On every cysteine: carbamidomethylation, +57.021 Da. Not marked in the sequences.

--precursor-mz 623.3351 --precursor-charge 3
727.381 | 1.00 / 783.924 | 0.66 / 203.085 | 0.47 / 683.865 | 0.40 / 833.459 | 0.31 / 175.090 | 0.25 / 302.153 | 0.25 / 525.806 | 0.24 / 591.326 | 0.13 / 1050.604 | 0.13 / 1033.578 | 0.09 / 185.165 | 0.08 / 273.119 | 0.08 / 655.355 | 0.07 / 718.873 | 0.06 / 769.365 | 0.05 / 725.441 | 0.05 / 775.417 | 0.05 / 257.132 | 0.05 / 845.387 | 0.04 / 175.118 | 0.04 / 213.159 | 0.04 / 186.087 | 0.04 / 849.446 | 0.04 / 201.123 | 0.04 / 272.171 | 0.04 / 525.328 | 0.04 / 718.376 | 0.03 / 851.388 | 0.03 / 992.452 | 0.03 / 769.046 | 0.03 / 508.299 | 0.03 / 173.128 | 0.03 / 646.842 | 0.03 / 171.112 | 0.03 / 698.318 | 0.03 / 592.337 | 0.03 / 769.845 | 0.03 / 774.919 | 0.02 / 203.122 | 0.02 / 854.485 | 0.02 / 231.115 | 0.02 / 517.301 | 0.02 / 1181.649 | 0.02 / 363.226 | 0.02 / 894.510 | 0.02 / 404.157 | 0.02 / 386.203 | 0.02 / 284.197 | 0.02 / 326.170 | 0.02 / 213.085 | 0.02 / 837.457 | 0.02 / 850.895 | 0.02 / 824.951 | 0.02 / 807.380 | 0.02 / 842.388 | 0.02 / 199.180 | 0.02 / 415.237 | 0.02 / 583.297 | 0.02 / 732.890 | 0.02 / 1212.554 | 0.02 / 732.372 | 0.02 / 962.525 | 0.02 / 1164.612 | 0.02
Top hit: AMVLSGQMPVESLPRPR [99%]
Modifications: none
Elemental formula: C80H138N24O23S2
Calculated mass: 1866.9808 Da
Mass error: +1.4 ppm
Explained intensity: 89%
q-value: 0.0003
From protein: Uncharacterized protein LOC104218542 (LOC104218542, A0A1U7VR03)
Order taken from the database: A1-M2, P9-V10, S12-L13, P14-R15
Ion assignments: 173.128: internal LS-CO, 175.090: a2, 175.118: y1, 185.165: internal VL-CO, 186.087: internal GQ, 201.123: internal LS, 203.085: b2, 203.122: internal MV-CO, 213.159: internal VL, 231.115: internal MV, 272.171: y2, 273.119: internal SGQ, 302.153: b3, 326.170: internal PVE, 363.226: y6 2+, 386.203: internal LSGQ, 404.157: internal SGQM, 415.237: b4, 508.299: y4-NH3, 525.328: y4, 525.806: y9 2+, 591.326: y10 2+, 646.842: y11-NH3 2+, 655.355: y11 2+, 683.865: y12 2+, 718.376: y13-H2O 2+, 718.873: y13-NH3 2+, 725.441: y6, 727.381: y13 2+, 774.919: y14-H2O 2+, 775.417: y14-NH3 2+, 783.924: y14 2+, 824.951: y15-NH3 2+, 833.459: y15 2+, 837.457: y7-NH3, 854.485: y7, 1033.578: y9-NH3, 1050.604: y9, 1164.612: y10-NH3, 1181.649: y10

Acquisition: Species sampled: Nicotiana benthamiana. Recorded for this sample: material: leaf; treatment: vehicle (DMSO). The digesting enzyme was trypsin. Instrument: Q Exactive (fragmentation by HCD).